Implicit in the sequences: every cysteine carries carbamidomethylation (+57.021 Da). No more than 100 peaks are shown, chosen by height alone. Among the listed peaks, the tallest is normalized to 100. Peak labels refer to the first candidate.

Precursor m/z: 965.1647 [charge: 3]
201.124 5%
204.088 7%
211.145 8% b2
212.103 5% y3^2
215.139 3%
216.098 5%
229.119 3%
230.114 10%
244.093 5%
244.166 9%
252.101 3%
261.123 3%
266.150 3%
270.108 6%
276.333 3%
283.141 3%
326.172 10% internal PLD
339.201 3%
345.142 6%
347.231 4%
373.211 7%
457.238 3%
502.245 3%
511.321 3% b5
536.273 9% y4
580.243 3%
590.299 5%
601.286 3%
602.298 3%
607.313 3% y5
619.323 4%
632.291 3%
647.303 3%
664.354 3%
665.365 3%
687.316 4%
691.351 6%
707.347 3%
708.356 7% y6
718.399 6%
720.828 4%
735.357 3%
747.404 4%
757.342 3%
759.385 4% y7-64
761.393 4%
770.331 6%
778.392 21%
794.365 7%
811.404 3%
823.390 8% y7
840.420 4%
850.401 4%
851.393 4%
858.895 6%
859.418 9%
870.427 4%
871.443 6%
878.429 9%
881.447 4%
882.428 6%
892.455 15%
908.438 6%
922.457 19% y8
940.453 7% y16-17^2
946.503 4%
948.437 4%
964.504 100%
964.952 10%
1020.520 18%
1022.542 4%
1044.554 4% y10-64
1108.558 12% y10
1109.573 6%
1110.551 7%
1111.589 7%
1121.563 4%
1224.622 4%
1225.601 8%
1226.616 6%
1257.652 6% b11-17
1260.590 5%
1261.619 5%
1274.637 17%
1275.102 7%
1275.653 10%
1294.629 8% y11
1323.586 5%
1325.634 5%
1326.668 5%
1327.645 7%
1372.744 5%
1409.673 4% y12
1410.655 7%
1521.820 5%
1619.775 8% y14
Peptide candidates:
#1 IPTAKPELFNYPLDWSVVDTALM[Oxidation]EK (0.99)
Modified residues: oxidation on M23
Calculated mass: 2892.4619 Da
Precursor mass error: +3.6 ppm
Matched intensity: 19%
Cleavages seen: 12 of 24
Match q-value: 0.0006

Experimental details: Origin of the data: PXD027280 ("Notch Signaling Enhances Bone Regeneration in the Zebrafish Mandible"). The analysed material came from Danio rerio. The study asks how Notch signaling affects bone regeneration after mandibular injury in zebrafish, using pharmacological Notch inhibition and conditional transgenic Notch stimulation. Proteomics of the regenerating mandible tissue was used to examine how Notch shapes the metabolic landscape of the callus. Sample conditions: material: regenerating mandible tissue. Digestion enzyme: trypsin. Spectra from Q Exactive HF. Multiply charged fragments may be listed at their singly charged m/z, since the data were charge-deconvoluted.